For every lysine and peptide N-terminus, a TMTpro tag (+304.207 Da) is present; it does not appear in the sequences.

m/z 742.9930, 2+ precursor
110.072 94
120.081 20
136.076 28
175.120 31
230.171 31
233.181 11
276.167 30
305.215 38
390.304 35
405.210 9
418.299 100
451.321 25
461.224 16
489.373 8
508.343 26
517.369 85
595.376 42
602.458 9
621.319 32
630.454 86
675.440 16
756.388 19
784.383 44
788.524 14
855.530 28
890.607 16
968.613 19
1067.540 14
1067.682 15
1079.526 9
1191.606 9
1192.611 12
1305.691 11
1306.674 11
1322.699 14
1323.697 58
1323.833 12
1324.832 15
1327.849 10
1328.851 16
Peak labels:
mz,ion
451.321,y1 +K
508.343,y2 +G
595.376,y3 +S
855.530,y5 +LF
968.613,y6 +L
1067.682,y7 +V
418.299,b1 +L
517.369,b2 +V
630.454,b3 +L
890.607,b5 +LF
390.304,a1
489.373,a2
602.458,a3
120.081,Imm-F
305.215,intact tag
What it could be:
#1 LVLLFSGK (0.99)
Calculated monoisotopic mass: 1483.9623 Da
Precursor error: +6.1 ppm
Share of listed intensity explained: 49%
Backbone bonds with an ion: 6 of 7
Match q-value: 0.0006
Measured neutral mass: 1483.971 Da
Apparently also in the isolation window: ISGLIYEETR/2 at m/z 742.92, with y1 175.120, y2 276.167, y3 405.210, b4 675.440, b5 788.524, y9 1067.540

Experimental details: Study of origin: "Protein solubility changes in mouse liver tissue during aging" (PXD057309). The sample was prepared from Mus musculus. Conditions of this sample: run type: fraction series; material: liver; fraction: 40. Proteolytic enzyme: trypsin. Instrument: Orbitrap Exploris 480; fragmentation: HCD.